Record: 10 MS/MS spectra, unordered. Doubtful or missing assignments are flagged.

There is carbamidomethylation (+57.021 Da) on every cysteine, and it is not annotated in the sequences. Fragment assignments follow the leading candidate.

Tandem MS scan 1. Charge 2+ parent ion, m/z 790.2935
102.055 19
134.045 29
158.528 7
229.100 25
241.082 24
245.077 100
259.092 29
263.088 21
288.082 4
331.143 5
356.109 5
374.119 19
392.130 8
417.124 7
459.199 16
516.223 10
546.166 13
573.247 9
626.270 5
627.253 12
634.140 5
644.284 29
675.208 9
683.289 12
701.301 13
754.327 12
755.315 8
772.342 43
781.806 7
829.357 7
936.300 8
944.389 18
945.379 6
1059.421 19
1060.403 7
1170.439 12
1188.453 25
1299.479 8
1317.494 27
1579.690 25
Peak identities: 102.06 imm E
Best candidate: QSREDCGCHCDR
P(correct): 0.60
Precursor neutral mass: 1578.572 Da

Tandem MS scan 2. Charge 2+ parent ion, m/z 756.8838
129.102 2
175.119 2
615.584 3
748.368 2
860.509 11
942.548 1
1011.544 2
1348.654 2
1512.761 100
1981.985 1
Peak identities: 175.12 y1, 860.51 y7, 1348.65 y11-NH3, 748.37 parent-NH3(2+), 1512.76 parent
Best candidate: FFNEDGVIRPYR
P(correct): 0.60
Precursor neutral mass: 1511.753 Da

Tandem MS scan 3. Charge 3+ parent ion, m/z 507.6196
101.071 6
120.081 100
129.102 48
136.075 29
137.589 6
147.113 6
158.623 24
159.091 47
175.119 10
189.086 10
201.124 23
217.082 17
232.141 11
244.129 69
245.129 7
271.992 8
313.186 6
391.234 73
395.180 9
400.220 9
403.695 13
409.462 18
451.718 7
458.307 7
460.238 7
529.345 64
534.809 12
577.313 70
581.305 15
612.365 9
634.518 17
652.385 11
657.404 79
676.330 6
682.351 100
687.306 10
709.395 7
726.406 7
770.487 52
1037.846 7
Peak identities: 175.12 y1, 232.14 y2, 581.31 y5, 682.35 y6, 201.12 b2, 400.22 b4, 313.19 int(QAL), 101.07 imm Q, 120.08 imm F
Best candidate: VTQALNVLTTTFGR
P(correct): 0.99
Mods: none | Elemental formula: C67H113N19O21 | Bonds covered: 6 of 13 | From protein: Integrator complex assembly factor BRAT1 (BRAT1, Q6PJG6) | Protein's organism: Homo sapiens | Precursor neutral mass: 1519.837 Da | Residues whose order the peaks leave open: V1-T2, Q3-A4, L5-L8, T10-F12

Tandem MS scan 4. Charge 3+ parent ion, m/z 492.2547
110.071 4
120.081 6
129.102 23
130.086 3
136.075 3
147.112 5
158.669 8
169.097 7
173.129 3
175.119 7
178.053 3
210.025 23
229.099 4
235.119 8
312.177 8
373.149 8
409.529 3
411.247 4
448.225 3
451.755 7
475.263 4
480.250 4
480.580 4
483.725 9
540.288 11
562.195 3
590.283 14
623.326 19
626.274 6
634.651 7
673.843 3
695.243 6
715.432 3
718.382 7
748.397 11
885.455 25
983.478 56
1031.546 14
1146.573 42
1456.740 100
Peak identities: 175.12 y1, 475.26 y4, 590.28 y5, 718.38 y6, 451.76 y8(2+), 1031.55 y9, 1146.57 y10, 623.33 y11(2+), 673.84 y12(2+), 885.46 b8, 626.27 b6-H2O, 983.48 b9-NH3
Best candidate: QTVDEALKDAQTR
P(correct): 0.99
Mods: none | Elemental formula: C60H103N19O24 | Bonds covered: 9 of 12 | From protein: Maltose/maltodextrin-binding periplasmic protein (malE, P0AEX9) | Protein's organism: Escherichia coli | Precursor neutral mass: 1473.742 Da | Residues whose order the peaks leave open: A6-L7, A10-T12

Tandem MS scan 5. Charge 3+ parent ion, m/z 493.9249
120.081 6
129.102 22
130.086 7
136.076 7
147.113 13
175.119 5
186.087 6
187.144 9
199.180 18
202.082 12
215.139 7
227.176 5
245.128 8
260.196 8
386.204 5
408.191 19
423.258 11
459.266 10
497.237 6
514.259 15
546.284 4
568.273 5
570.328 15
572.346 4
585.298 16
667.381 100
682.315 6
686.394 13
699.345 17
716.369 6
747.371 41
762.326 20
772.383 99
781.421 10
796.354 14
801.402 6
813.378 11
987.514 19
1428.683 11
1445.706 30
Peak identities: 147.11 y1, 260.20 y2, 423.26 y3, 570.33 y4, 667.38 y5, 781.42 y6, 386.20 b3, 514.26 b4, 585.30 b5, 699.35 b6, 813.38 b7, 129.10 y1-H2O, 130.09 y1-NH3, 120.08 b2-H2O(2+), 497.24 b4-NH3, 568.27 b5-NH3, 682.32 b6-NH3, 796.35 b7-NH3, 186.09 int(AN), 245.13 int(PF), 408.19 int(PFY), 136.08 imm Y
Best candidate: KQEQANNPFYIK
P(correct): 0.99
Mods: none | Elemental formula: C67H102N18O20 | Bonds covered: 9 of 11 | From protein: AP-3 complex subunit delta-1 (AP3D1, O14617) | Protein's organism: Homo sapiens | Precursor neutral mass: 1478.753 Da | Residues whose order the peaks leave open: K1-E3

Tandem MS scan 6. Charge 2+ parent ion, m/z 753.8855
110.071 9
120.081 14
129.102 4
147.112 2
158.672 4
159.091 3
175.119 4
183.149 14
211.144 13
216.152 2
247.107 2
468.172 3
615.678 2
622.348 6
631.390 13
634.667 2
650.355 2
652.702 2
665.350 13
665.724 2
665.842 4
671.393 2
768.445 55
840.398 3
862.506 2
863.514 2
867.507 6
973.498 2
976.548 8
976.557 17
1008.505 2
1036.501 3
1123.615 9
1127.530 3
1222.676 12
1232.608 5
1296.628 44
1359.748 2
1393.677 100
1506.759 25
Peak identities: 175.12 y1, 1036.50 y9, 1296.63 y11, 1393.68 y12, 211.14 b2, 183.15 a2, 1506.76 parent
Best candidate: LPPYSSQLVM(ox)AER
P(correct): 0.80
Precursor neutral mass: 1505.756 Da

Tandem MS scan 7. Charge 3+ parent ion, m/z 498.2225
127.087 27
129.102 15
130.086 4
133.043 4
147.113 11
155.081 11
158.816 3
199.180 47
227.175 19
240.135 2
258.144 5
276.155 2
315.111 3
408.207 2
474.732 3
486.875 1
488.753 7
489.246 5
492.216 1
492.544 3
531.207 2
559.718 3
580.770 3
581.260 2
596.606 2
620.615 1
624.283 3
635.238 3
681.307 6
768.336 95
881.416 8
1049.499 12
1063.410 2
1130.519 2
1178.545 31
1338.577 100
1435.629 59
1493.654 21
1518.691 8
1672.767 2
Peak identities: 147.11 y1, 276.16 y2, 474.73 y7(2+), 1049.50 y8, 1178.55 y9, 1338.58 y10, 1435.63 y11, 155.08 b2, 315.11 b3, 559.72 b9(2+), 129.10 y1-H2O, 130.09 y1-NH3, 258.14 y2-H2O, 580.77 y9-H2O(2+), 581.26 y9-NH3(2+), 127.09 a2, 492.22 parent-H2O(3+), 492.54 parent-NH3(3+), 133.04 imm C(cam)
Best candidate: GPCETCRQEVEK
P(correct): 0.99
Mods: only the fixed ones | Elemental formula: C58H97N19O23S2 | Bonds covered: 8 of 11 | From protein: NF-X1-type zinc finger protein NFXL1 (NFXL1, Q6ZNB6) | Protein's organism: Homo sapiens | Precursor neutral mass: 1491.646 Da | Residues whose order the peaks leave open: C6-E9

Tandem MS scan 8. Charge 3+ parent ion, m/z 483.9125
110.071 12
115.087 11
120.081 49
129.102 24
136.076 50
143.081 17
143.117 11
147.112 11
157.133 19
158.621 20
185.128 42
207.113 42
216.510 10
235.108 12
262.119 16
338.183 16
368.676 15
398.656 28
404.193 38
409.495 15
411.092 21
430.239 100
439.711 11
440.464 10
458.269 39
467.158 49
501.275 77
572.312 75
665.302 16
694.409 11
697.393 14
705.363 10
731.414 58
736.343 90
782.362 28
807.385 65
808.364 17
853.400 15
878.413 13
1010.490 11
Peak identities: 430.24 y4, 501.28 y5, 572.31 y6, 665.30 b6, 736.34 b7, 368.68 b7(2+), 807.39 b8, 404.19 b8(2+), 878.41 b9, 439.71 b9(2+), 207.11 y4-NH3(2+), 115.09 int(AA-CO), 143.08 int(AA), 157.13 int(LA-CO), 185.13 int(LA), 110.07 imm H
Best candidate: (ac)-M(ox)HPAGLAAAAAGTPR
P(correct): 0.90
Mods: acetylation on the N-terminus and oxidation on M1 | Elemental formula: C61H100N20O19S | Bonds covered: 6 of 14 | From protein: Protein YIF1B (YIF1B, Q5BJH7) | Protein's organism: Homo sapiens | Precursor neutral mass: 1448.716 Da | Residues whose order the peaks leave open: M1-L6, G12-R15

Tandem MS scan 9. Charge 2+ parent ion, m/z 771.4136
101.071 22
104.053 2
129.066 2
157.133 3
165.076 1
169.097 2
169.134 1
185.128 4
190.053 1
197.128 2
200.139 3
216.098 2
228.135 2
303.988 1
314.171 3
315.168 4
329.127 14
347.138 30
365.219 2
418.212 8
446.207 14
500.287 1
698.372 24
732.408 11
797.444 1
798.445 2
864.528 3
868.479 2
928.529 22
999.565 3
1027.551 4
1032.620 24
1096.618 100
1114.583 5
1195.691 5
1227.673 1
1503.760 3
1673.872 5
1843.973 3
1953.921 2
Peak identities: 732.41 y6, 928.53 y8, 999.57 y9, 500.29 y9(2+), 1096.62 y10, 1195.69 y11, 347.14 b3, 446.21 b4, 864.53 y8-CH4SO, 1032.62 y10-CH4SO, 329.13 b3-H2O, 418.21 a4, 169.10 int(PA), 169.13 int(VP-CO), 197.13 int(VP), 200.14 int(QV-CO), 216.10 int(SQ), 228.14 int(QV), 315.17 int(SQV), 365.22 int(VPAP), 101.07 imm Q, 104.05 imm M
Best candidate: MSQVPAPVPLM(ox)SLR
P(correct): 0.90
Mods: oxidation on M11 | Elemental formula: C67H116N18O19S2 | Bonds covered: 5 of 13 | From protein: Serine/arginine repetitive matrix protein 2 (SRRM2, Q9UQ35) | Protein's organism: Homo sapiens | Precursor neutral mass: 1540.813 Da | Residues whose order the peaks leave open: M1-Q3, P7-V8, P9-R14

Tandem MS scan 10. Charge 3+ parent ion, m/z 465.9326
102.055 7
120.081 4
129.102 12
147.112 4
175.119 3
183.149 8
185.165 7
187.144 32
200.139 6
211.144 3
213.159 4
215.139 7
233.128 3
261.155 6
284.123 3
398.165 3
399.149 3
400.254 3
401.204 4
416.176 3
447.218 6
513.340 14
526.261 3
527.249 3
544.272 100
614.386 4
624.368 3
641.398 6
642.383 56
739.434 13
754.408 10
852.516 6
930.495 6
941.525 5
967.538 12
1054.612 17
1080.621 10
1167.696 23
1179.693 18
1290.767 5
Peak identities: 147.11 y1, 261.16 y2, 447.22 y4, 544.27 y5, 754.41 y7, 400.25 b4, 513.34 b5, 642.38 b6, 739.43 b7, 852.52 b8, 129.10 y1-H2O, 526.26 y5-H2O, 527.25 y5-NH3, 624.37 b6-H2O, 614.39 a6, 183.15 int(PL-CO), 187.14 int(IT-CO), 211.14 int(PL), 215.14 int(IT), 284.12 int(PGE), 398.17 int(PGEN), 401.20 int(TGIE), 102.06 imm E
Best candidate: KITGIEPLPGENK
P(correct): 0.99
Mods: none | Elemental formula: C62H106N16O20 | Bonds covered: 8 of 12 | From protein: WD repeat-containing protein 44 (WDR44, Q5JSH3) | Protein's organism: Homo sapiens | Precursor neutral mass: 1394.776 Da | Residues whose order the peaks leave open: K1-G4, G10-E11

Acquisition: The analysed material came from Homo sapiens. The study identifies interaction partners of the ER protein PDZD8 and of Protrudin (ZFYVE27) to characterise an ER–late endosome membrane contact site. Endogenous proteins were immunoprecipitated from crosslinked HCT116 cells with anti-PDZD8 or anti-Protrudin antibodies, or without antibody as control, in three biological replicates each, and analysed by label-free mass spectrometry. For digestion, trypsin was used. Measured on Q Exactive Plus. The peak lists were processed by MaxQuant, which moves fragments of known charge to their 1+ m/z.